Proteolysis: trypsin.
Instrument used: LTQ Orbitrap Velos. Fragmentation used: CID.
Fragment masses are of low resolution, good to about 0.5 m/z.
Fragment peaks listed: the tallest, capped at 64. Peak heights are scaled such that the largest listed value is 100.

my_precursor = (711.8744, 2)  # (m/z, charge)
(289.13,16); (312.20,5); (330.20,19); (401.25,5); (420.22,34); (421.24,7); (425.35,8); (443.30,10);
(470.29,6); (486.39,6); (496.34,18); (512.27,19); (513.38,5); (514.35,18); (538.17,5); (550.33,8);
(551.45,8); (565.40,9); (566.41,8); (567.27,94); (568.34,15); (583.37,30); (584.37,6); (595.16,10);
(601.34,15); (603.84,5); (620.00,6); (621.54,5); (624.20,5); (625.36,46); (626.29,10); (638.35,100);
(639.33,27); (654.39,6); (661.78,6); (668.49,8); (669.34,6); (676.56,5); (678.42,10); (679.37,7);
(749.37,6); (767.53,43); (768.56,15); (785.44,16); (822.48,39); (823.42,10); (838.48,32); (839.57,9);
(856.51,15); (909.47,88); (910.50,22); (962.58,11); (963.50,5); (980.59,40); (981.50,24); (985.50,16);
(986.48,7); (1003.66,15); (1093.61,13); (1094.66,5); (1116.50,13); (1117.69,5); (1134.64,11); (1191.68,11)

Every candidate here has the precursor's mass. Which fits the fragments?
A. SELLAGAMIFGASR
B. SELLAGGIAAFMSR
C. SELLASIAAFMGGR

Which one? C, SELLASIAAFMGGR. Matched b and y ions by option: 8 for A, 8 for B and 19 for C.

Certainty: 0.99
Labelled peaks: 289.13 (y3+), 420.22 (y4+), 567.27 (y5+), 638.35 (y6+), 822.48 (y8+), 909.47 (y9+), 980.59 (y10+), 1093.61 (y11+), 603.84 (y12++), 668.49 (y13++), 330.20 (b3+), 443.30 (b4+), 514.35 (b5+), 601.34 (b6+), 785.44 (b8+), 856.51 (b9+), 1003.66 (b10+), 1134.64 (b11+), 1191.68 (b12+), 550.33 (y5-NH3+), 962.58 (y10-H2O+), 312.20 (b3-H2O+), 425.35 (b4-H2O+), 496.34 (b5-H2O+), 583.37 (b6-H2O+), 767.53 (b8-H2O+), 838.48 (b9-H2O+), 985.50 (b10-H2O+), 486.39 (a5+), 421.24 (y4+ isotope), 568.34 (y5+ isotope), 639.33 (y6+ isotope), 768.56 (b8-H2O+ isotope), 823.42 (y8+ isotope), 839.57 (b9-H2O+ isotope), 910.50 (y9+ isotope), 981.50 (y10+ isotope), 986.48 (b10-H2O+ isotope), 1094.66 (y11+ isotope)